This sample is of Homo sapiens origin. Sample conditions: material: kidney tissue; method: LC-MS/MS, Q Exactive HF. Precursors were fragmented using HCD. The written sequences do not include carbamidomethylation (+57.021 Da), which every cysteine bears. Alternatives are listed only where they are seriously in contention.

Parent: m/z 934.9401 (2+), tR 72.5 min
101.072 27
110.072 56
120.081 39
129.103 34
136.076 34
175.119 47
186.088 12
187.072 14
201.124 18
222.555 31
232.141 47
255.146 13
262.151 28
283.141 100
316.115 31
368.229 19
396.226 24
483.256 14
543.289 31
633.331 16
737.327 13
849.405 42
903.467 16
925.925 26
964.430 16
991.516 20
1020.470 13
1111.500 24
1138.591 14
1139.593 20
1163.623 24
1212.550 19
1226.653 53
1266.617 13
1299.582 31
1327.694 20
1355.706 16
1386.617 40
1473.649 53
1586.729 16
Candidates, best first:
* PGQLSSSTFDSEKNESR (probable)
Mods: none
Calculated mass: 1867.8548 Da
Precursor error: +5.8 ppm
Intensity explained: 58%
Cleavages seen: 11 of 16
From protein: LIM domain and actin-binding protein 1 (LIMA1, Q9UHB6)
Species: Homo sapiens
Order not fixed by the main ion series: P1-Q3, S11-E12, K13-E15
What each peak is: 283.141 is b_3; 1473.649 is y_13; 175.119 is y_1; 849.405 is y_7; 1386.617 is y_12; 120.081 is imm F; 1299.582 is y_11; 262.151 is y_2; 101.072 is imm Q; 925.925 is precursor-H2O++; 1111.500 is y_9; 396.226 is b_4; 368.229 is a_4; 1212.550 is y_10; 201.124 is internal LS; 964.430 is y_8; 1586.729 is y_14; 633.331 is y_5; 483.256 is b_5; 1020.470 is b_10; 255.146 is a_3; 737.327 is y_13++; 186.088 is internal GQ